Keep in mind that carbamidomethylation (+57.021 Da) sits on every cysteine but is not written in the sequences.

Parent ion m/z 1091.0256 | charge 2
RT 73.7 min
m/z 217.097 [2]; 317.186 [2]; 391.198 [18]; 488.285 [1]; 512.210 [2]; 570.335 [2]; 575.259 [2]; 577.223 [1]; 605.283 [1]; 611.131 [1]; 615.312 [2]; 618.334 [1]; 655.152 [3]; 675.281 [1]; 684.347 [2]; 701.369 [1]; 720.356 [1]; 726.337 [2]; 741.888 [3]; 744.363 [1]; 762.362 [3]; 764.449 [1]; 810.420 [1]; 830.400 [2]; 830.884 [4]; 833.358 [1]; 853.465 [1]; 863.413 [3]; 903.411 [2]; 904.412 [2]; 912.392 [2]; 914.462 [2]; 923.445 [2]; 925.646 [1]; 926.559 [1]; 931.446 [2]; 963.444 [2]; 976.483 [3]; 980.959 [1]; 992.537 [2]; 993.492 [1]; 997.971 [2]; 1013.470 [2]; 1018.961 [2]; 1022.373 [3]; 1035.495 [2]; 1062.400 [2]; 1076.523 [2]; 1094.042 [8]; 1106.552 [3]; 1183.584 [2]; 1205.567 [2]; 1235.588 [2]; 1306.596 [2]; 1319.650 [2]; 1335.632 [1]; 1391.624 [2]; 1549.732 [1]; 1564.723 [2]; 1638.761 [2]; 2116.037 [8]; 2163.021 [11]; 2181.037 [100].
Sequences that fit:
* LFLNETQTEEITEEIPM(ox)K [99%]
Modifications: oxidation on M17
Monoisotopic mass: 2180.0559 Da
Error: -8.8 ppm
Protein: Isoleucine--tRNA ligase, cytoplasmic (IARS1, A0AAA9TK25)
Protein positions: 1243-1260
Organism: Bos taurus
Precursor neutral mass: 2180.037 Da
Interpreted peaks: 391.20 [y3] | 488.29 [b4] | 615.31 [y5-H2O] | 744.36 [y6-H2O] | 762.36 [y6] | 863.41 [y7] | 904.41 [y15++] | 976.48 [y8] | 1076.52 [b9] | 1205.57 [b10] | 1335.63 [y11] | 1564.72 [y13] | 2181.04 [precursor]

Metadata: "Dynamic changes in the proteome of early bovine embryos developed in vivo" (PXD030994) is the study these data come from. Sample from Bos taurus. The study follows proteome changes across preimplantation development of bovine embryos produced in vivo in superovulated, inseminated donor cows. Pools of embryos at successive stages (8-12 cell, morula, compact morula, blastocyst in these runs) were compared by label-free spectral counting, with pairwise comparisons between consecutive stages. enzyme=trypsin. Note that the instrument was timsTOF Pro.